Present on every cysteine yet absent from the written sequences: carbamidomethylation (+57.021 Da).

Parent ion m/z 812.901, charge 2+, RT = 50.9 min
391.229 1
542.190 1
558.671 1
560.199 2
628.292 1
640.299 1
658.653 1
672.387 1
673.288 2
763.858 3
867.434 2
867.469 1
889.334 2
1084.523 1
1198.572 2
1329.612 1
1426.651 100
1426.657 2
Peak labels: y12 1426.66, y10 1198.57, y7 867.47, y11 1329.61
Proposed sequence: VVPMDTDLDFTFPK
Posterior probability: 90%
Formula: C75H113N15O23S | Calculated monoisotopic mass: 1623.7854 Da | Backbone bonds with an ion: 4 of 13 | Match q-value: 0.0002 | From protein: Phosphomannomutase/phosphoglucomutase (CCNA_02347, A0A0H3CAF5) | Position in protein: 216-229 | Organism: Caulobacter vibrioides | Termini: one end was not made by the enzyme

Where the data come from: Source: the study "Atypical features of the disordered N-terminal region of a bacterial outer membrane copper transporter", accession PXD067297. Taxonomy: Caulobacter vibrioides NA1000. Sample details: strain: NA1000; medium: PYE. Enzyme used for proteolysis: trypsin. MS instrument: timsTOF Pro.